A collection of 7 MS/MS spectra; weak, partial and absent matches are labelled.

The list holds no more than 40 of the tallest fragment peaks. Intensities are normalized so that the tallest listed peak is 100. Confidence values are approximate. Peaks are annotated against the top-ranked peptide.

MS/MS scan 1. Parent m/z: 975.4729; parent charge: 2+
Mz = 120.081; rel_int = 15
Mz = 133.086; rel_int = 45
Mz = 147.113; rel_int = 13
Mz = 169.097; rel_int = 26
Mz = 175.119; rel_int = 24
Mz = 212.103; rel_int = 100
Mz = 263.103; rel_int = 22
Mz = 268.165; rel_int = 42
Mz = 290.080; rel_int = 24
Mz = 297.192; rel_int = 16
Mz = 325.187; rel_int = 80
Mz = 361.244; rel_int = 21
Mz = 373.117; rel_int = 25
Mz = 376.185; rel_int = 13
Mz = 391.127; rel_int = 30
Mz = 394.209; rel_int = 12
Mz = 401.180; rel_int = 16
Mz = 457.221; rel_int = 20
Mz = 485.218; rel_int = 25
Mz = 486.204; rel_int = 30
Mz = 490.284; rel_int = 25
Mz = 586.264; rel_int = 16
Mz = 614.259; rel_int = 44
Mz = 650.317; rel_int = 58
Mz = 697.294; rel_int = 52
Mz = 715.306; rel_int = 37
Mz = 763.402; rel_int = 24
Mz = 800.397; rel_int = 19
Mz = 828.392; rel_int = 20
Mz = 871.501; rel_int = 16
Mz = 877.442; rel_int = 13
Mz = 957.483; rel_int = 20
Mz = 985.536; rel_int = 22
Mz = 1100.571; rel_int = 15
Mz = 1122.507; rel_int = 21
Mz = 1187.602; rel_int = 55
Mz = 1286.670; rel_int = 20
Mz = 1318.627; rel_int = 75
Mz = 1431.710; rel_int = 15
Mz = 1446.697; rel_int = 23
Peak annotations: 175.119 is y1 +R; 871.501 is y7; 985.536 is y8 +N; 1100.571 is y9 +N[+0.9840]; 1187.602 is y10 +S; 1286.670 is y11 +V; 1446.697 is y12 +C[+57.0215]; 263.103 is b2 +FD; 376.185 is b3 +L; 120.081 is Imm-F
Call: FDLQC[+57.0215]VSN[+0.9840]NNVQELLR
Assignment confidence: 0.90
Alternatives: FDLQC[+57.0215]VSNN[+0.9840]NVQELLR (confidence 0.10)
The peaks do not settle the modification site.
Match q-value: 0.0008
Order not fixed by the main ion series: F1-D2, N10-L15

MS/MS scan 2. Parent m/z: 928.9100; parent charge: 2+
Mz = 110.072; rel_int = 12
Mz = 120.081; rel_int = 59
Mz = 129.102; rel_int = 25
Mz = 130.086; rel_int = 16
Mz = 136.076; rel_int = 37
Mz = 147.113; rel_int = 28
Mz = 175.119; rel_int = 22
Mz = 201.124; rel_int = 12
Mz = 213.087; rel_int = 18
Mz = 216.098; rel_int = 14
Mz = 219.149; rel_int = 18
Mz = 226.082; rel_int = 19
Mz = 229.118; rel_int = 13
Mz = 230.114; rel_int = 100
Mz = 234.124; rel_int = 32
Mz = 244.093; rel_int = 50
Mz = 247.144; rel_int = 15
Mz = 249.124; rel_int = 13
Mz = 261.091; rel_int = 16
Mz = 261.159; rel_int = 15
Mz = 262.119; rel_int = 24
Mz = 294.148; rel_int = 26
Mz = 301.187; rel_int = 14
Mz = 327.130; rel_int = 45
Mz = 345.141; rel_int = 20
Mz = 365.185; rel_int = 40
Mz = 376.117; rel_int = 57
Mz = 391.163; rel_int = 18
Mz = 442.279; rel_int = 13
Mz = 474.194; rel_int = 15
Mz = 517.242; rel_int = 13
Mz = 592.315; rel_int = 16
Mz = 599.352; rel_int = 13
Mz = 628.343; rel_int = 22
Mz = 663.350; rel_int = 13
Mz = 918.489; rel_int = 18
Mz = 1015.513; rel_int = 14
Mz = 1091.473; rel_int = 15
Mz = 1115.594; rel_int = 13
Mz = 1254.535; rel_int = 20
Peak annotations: 147.113 is y1 +K; 1091.473 is y9; 1254.535 is y10 +Y; 261.091 is b2 +ME; 376.117 is b3 +D; 129.102 is y1-18; 130.086 is y1-17; 136.076 is Imm-Y
Call: MEDLLYVEDDEEDLK as its M+1 isotope
Assignment confidence: 0.75
Alternatives: -

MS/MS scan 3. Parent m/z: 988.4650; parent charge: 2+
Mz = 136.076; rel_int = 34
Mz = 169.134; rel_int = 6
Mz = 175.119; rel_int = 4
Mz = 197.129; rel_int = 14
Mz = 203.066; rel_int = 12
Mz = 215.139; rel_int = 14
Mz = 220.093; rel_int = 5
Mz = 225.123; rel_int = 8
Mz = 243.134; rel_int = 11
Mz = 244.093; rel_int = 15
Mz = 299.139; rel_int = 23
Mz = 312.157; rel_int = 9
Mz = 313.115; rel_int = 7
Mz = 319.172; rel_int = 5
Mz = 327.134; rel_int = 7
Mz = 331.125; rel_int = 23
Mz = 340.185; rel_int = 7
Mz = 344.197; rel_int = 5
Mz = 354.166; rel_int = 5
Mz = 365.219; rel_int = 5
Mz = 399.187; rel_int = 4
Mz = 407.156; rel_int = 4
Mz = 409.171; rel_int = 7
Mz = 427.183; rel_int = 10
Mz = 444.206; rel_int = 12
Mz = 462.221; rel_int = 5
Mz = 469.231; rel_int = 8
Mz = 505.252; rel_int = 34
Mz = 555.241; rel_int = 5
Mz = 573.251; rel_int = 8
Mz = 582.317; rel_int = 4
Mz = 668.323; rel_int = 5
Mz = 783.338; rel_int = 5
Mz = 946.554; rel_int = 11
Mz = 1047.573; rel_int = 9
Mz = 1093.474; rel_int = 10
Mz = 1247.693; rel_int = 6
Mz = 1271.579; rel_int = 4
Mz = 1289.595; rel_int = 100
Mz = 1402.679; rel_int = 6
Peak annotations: 175.119 is y1 +R; 319.172 is y3 +SG; 505.252 is y4 +W; 783.338 is y6 +YD; 1093.474 is y8 +FY; 1289.595 is y10 +PV; 1402.679 is y11 +I; 243.134 is b2 +EL; 573.251 is b5 +SDQ; 1271.579 is y10-18; 225.123 is b2-18; 312.157 is b3-18; 427.183 is b4-18; 555.241 is b5-18; 668.323 is b6-18; 215.139 is a2; 169.134 is int(PV-28); 197.129 is int(PV); 203.066 is int(SD); 244.093 is int(DQ); 299.139 is int(YY-28); 313.115 is int(SDQ-18); 327.134 is int(YY); 331.125 is int(SDQ); 344.197 is int(PVF); 444.206 is int(LSDQ); 136.076 is Imm-Y
Call: ELSDQIPVFYYDWSGR as its M+1 isotope
Assignment confidence: 0.99
Alternatives: -
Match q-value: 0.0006
Order not fixed by the main ion series: E1-L2, S3-Q5, P7-V8, F9-Y10, Y11-D12, S14-G15

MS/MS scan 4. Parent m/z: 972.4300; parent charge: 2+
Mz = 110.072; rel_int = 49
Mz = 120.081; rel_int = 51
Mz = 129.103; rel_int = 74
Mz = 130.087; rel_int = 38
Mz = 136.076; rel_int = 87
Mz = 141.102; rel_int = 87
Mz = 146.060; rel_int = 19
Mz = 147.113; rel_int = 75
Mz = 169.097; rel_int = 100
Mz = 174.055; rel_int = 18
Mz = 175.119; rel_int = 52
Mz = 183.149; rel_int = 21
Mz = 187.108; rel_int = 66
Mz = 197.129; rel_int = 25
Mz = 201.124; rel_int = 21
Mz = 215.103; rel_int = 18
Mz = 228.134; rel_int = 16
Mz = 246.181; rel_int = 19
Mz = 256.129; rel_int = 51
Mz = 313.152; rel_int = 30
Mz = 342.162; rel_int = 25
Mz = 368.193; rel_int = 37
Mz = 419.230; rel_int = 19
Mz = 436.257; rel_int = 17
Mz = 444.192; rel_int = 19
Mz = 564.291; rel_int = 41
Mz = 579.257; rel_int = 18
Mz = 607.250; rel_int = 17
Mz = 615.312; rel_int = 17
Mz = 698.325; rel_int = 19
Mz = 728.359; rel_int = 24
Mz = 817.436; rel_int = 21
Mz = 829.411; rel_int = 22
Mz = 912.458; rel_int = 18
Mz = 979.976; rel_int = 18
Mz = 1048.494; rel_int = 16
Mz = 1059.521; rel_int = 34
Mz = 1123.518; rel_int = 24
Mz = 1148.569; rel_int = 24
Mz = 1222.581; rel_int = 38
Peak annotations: 147.113 is y1 +K; 246.181 is y2 +V; 436.257 is y3 +W[+3.9949]; 728.359 is y5 +YE; 829.411 is y6 +T; 1123.518 is y8 +FM[+15.9949]; 215.103 is b2 +DV; 129.103 is y1-18; 130.087 is y1-17; 419.230 is y3-17; 1059.521 is y8-64; 1222.581 is y9-64; 187.108 is a2; 256.129 is int(PAS); 313.152 is int(PASG); 444.192 is int(PASGM); 120.081 is Imm-F; 136.076 is Imm-Y
Call: DVPASGMYFM[+15.9949]TYEW[+3.9949]VK
Assignment confidence: 0.40
Alternatives: -

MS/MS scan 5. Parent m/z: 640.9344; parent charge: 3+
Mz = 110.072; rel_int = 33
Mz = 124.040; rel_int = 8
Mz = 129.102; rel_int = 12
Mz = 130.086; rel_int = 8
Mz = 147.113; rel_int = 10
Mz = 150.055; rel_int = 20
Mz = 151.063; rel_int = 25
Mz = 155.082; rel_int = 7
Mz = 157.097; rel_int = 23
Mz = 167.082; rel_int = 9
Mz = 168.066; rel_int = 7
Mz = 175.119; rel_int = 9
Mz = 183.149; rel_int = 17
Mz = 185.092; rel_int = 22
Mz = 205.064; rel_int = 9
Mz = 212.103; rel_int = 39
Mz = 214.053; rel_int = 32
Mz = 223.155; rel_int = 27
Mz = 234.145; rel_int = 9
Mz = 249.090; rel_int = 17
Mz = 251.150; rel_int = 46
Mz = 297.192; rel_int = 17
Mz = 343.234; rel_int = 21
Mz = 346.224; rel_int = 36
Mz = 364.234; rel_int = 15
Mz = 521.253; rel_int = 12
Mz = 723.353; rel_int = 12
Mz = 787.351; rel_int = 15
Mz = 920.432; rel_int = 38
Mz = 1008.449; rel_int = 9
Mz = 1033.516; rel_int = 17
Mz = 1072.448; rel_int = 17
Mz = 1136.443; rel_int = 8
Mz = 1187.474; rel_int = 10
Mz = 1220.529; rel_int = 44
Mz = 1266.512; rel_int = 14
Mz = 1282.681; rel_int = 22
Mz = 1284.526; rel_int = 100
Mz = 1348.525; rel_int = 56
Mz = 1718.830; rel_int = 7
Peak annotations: 175.119 is y1 +R; 1136.443 is y9; 1348.525 is y11 +PD; 249.090 is b2 +TM[+15.9949]; 185.092 is b2-64; 110.072 is Imm-H
Call: TM[+15.9949]GGPLPDMSDHEAM[+31.9898]QR
Assignment confidence: 0.20
Alternatives: TM[+15.9949]GGPLPDM[+31.9898]SDHEAMQR (confidence 0.20)
The peaks do not settle the modification site.

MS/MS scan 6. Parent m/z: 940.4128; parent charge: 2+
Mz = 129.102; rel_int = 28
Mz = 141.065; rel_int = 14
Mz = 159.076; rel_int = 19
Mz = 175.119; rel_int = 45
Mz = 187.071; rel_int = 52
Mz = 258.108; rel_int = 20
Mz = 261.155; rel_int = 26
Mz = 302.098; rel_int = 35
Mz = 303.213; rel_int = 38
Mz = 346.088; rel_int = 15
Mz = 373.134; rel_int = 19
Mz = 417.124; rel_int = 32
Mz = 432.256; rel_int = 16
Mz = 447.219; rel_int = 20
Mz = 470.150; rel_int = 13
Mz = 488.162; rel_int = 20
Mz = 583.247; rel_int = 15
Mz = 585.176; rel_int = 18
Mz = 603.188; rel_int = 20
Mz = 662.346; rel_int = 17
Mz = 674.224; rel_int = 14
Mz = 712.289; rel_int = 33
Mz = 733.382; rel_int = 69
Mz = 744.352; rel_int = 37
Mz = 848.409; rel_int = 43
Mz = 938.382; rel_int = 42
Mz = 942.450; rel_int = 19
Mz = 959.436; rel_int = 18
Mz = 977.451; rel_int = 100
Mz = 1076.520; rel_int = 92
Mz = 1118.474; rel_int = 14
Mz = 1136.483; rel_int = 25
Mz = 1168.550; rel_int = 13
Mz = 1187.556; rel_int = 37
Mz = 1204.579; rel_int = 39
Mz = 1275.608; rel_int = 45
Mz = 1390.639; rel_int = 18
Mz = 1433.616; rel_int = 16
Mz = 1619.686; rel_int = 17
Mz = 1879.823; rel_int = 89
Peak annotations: 175.119 is y1 +R; 303.213 is y2 +K; 432.256 is y3 +E; 662.346 is y5 +TE; 733.382 is y6 +A; 848.409 is y7 +D; 977.451 is y8 +E; 1076.520 is y9 +V; 1204.579 is y10 +Q; 1275.608 is y11 +A; 1390.639 is y12 +D; 187.071 is b2 +AD; 258.108 is b3 +A; 373.134 is b4 +D; 488.162 is b5 +D; 603.188 is b6 +D; 674.224 is b7 +A; 959.436 is y8-18; 1187.556 is y10-17; 470.150 is b5-18; 585.176 is b6-18; 159.076 is a2; 302.098 is int(DAD); 346.088 is int(DDD); 417.124 is int(DADD)
Call: ADADDDAQVEDATEEKR as its M+2 isotope
Assignment confidence: 0.90
Alternatives: -
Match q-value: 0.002
Order not fixed by the main ion series: A1-D2, T13-E14

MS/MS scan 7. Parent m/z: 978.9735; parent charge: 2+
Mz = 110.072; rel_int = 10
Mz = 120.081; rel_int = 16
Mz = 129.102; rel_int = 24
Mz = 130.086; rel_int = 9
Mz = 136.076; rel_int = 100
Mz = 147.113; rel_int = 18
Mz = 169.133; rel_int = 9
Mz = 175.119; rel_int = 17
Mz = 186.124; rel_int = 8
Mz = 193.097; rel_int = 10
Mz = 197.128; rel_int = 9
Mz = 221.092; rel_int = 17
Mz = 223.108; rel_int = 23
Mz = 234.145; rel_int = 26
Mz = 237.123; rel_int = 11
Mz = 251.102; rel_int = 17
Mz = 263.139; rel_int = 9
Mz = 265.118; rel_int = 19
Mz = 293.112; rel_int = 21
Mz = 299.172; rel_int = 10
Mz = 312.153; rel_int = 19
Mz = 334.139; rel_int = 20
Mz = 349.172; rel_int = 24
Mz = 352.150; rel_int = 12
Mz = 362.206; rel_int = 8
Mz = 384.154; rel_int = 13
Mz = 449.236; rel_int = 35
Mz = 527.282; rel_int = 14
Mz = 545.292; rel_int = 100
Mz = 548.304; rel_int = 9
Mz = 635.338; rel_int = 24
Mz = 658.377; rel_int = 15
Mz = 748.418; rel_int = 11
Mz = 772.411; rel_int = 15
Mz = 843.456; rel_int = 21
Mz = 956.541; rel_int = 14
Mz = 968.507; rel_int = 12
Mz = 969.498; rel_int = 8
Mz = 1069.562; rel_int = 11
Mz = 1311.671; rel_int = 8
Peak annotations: 147.113 is y1 +K; 234.145 is y2 +S; 349.172 is y3 +D; 545.292 is y5 +PV; 658.377 is y6 +L; 843.456 is y8 +AN; 956.541 is y9 +L; 221.092 is b2 +YG; 384.154 is b3 +Y; 129.102 is y1-18; 130.086 is y1-17; 527.282 is y5-18; 193.097 is a2; 169.133 is int(PV-28); 197.128 is int(PV); 265.118 is int(YE-28); 293.112 is int(YE); 299.172 is int(LAN); 312.153 is int(PVD); 136.076 is Imm-Y
Call: YGYEQSC[+57.0215]LLANLPVDSK
Assignment confidence: 0.99
Alternatives: -
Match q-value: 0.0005
Order not fixed by the main ion series: Y1-G2, E4-L8, A10-N11, P13-V14

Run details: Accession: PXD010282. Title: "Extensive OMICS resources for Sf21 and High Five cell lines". Species in the dataset: Spodoptera frugiperda and Trichoplusia ni. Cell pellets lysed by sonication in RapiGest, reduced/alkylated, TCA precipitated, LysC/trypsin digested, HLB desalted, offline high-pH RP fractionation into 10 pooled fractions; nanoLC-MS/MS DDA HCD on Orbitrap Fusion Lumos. Peptides were produced with trypsin as the protease. Fragment m/z values are singly charged equivalents where a charge could be assigned, and as recorded otherwise.